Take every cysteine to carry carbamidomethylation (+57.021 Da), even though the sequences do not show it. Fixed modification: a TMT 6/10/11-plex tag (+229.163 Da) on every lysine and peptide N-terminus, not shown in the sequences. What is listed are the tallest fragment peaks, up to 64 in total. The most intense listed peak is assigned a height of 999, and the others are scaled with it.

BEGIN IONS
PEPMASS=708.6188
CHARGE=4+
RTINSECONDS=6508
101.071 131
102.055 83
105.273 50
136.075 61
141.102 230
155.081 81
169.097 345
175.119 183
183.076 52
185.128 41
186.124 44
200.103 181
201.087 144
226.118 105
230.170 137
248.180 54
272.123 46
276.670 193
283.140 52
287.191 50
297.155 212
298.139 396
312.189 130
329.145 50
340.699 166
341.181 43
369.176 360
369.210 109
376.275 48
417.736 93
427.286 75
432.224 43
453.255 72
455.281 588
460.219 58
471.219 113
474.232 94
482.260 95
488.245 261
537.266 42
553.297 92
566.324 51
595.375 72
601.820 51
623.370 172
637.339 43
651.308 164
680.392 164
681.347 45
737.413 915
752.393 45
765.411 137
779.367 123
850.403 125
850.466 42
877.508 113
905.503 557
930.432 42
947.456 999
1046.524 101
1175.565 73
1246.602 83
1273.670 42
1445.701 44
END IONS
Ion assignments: [(947.46, "y8"), (737.41, "b7"), (455.28, "b3"), (905.50, "b9"), (298.14, "PAE internal"), (369.18, "APAE internal"), (169.10, "PA internal"), (488.25, "y4"), (141.10, "PA-CO internal"), (297.16, "PAQ internal"), (175.12, "y1"), (200.10, "AQ internal"), (623.37, "b5"), (651.31, "y5"), (680.39, "b6"), (201.09, "AE internal"), (230.17, "tag ion"), (101.07, "immonium Q"), (850.40, "y7"), (779.37, "y6"), (877.51, "a9"), (471.22, "y4-NH3"), (226.12, "PAG internal"), (1046.52, "y9"), (482.26, "PAEAL internal"), (474.23, "y8(2+)"), (553.30, "PAEALA internal"), (1246.60, "y11"), (102.06, "immonium E"), (155.08, "GP internal"), (427.29, "a3"), (1175.57, "y10"), (595.38, "a5"), (136.08, "immonium Y"), (460.22, "PAQY internal"), (183.08, "AE-H2O internal"), (283.14, "PAGG internal"), (329.15, "QAE internal"), (287.19, "b1"), (272.12, "AEA internal"), (1445.70, "y13"), (1273.67, "b13"), (930.43, "y8-NH3"), (537.27, "PAPAEA internal"), (185.13, "AL internal")]
Candidate: GPAPAGGPAPAEALAQAEVPAQYPSER 99%
PTMs: only the fixed ones
Calculated mass: 2830.4453 Da
Share of listed intensity explained: 85%
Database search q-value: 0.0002
From protein: Nischarin (Nisch, Q80TM9)
Order taken from the database: P2-A3, P4-A5, P8-A9, P10-A13, A15-Q16, P24-E26

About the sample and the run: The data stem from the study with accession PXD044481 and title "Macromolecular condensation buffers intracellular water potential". The sample was obtained from Mus musculus. Recorded for this sample: material: primary lung fibroblasts; tmt channels: control, hypoosmotic, hyperosmotic, low temperature, high temperature (duplicates) mixed in one run. Proteolysis was carried out with trypsin. Acquired on Q Exactive with HCD.